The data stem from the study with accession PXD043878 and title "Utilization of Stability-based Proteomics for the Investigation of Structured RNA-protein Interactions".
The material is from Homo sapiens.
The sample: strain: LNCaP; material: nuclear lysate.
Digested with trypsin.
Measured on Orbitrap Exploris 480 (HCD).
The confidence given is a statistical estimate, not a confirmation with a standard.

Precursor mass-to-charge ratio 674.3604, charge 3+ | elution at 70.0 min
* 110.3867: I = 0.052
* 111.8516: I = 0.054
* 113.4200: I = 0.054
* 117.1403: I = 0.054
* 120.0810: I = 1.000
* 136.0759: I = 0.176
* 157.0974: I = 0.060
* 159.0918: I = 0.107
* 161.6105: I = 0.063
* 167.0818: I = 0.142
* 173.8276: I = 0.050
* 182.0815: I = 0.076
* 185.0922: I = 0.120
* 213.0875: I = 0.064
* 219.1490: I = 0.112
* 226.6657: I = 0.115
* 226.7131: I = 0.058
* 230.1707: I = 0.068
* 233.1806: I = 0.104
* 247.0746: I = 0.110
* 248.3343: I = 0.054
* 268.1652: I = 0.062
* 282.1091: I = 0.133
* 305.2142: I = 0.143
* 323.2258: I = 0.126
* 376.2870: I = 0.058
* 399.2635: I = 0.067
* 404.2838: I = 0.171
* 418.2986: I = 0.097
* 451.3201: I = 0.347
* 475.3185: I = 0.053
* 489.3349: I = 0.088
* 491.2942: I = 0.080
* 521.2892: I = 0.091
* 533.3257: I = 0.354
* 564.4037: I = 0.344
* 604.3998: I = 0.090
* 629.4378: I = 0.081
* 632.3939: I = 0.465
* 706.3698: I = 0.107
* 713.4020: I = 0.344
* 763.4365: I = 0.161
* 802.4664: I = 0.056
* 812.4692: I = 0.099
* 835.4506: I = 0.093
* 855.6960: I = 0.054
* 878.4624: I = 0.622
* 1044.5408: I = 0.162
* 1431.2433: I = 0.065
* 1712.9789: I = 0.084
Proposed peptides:
  [TMTpro]-VEVMDPSFVC[Methylthio]LK[TMTpro] (99%)
Mods: a TMTpro tag on the N-terminus, methylthio (MMTS) blocking on C10 and a TMTpro tag on K12 | Explained intensity: 66% | Cleavages seen: 9 of 11 | Organism: Homo sapiens
Marked peaks: 120.0810 is immonium F, 157.0974 is internal PS-CO, 167.0818 is internal PS-H2O, 185.0922 is internal PS, 213.0875 is internal DP, 247.0746 is internal MD, 305.2142 is whole tag, 376.2870 is a1, 404.2838 is b1, 451.3201 is y1, 533.3257 is b2, 564.4037 is y2, 604.3998 is a3, 632.3939 is b3, 713.4020 is y3, 763.4365 is b4, 812.4692 is y4, 878.4624 is b5, 1044.5408 is b7-H2O